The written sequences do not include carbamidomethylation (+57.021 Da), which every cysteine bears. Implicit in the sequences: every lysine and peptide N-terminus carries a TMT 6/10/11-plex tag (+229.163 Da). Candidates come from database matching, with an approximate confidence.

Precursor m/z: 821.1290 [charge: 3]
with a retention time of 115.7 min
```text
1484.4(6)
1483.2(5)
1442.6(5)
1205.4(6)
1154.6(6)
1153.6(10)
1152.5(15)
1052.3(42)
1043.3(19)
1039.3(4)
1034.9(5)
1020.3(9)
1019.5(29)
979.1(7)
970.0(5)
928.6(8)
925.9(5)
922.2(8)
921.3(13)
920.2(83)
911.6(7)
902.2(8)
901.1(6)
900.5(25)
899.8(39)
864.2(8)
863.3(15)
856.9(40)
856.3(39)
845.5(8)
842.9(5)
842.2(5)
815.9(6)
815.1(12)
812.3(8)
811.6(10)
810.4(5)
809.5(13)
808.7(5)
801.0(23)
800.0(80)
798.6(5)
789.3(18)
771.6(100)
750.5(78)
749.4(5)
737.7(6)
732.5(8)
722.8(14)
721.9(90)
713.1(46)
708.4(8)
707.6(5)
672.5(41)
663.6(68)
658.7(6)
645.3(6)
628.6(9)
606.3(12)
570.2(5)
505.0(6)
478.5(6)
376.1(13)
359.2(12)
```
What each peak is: 376.1 [y1] | 505.0 [y2] | 606.3 [y3] | 750.5 [y5] | 863.3 [y6] | 920.2 [y7] | 1019.5 [y8] | 1205.4 [y10] | 1052.3 [y18^2] | 628.6 [b9^2] | 672.5 [b10^2] | 1442.6 [b11] | 721.9 [b11^2] | 771.6 [b12^2] | 800.0 [b13^2] | 856.9 [b14^2] | 899.8 [b15^2] | 928.6 [b16^2] | 979.1 [b17^2] | 645.3 [y4-H2O] | 845.5 [y6-H2O] | 789.3 [b5-NH3] | 970.0 [b17-H2O^2] | 359.2 [b1 or y1-NH3] | 1043.3 [b18^2 or y18-H2O^2] | 815.1 [p-H2O^3] | 864.2 [y6 13C] | 921.3 [y7 13C] | 1020.3 [y8 13C]
Peptide: EPRPPSYTVSVVGLSGTEK - 0.99
Mods: only the fixed ones; Intensity explained: 67%; Bond coverage: 11 of 18; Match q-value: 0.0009; Organism: Mus musculus; Measured neutral mass: 2460.365 Da; Order not shown by the fragments: P2-V9

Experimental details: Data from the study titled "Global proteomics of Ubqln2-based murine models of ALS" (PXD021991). Organisms in this study: Homo sapiens and Mus musculus. Sample conditions: material: hippocampus; tmt channels: Ubqln2 knockout and wild type littermates mixed; method: TMT10-plex SPS-MS3, Orbitrap Fusion; fraction: 7. Enzyme used for proteolysis: trypsin. Tandem mass spectra were obtained by CID. Low-resolution MS/MS; allow 0.5 m/z on fragment masses.